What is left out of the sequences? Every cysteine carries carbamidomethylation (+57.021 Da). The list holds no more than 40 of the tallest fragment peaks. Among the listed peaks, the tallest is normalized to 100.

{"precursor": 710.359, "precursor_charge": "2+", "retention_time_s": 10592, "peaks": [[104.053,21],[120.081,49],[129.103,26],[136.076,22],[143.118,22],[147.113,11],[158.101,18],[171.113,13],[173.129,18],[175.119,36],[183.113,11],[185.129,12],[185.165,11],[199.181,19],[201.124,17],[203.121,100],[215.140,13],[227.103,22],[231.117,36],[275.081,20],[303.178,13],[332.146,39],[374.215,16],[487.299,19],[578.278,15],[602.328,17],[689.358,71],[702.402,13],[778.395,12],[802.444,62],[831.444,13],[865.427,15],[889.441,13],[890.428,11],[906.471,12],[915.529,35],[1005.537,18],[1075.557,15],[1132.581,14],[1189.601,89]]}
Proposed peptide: MVGGCLLSDLAQR, 0.99
Mods: only the fixed ones | Molecular formula: C58H102N18O19S2 | Intensity explained: 62% | Backbone bonds with an ion: 11 of 12 | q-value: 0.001 | Neutral mass: 1418.703 Da | Peptide ends: one end was not made by the enzyme
Annotated peaks: 175.119 y1, 303.178 y2, 374.215 y3, 487.299 y4, 602.328 y5, 689.358 y6, 802.444 y7, 915.529 y8, 1075.557 y9, 1132.581 y10, 1189.601 y11, 231.117 b2, 203.121 a2, 173.129 LS-28 internal, 183.113 LS-18 internal, 185.129 LA internal, 201.124 LS internal, 275.081 GGC internal, 104.053 imm. M

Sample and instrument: Sample details: organism: Synechococcus; treatment: cyanophage infection. Proteins were subjected to digestion with trypsin. Spectra were recorded on Q Exactive using HCD fragmentation.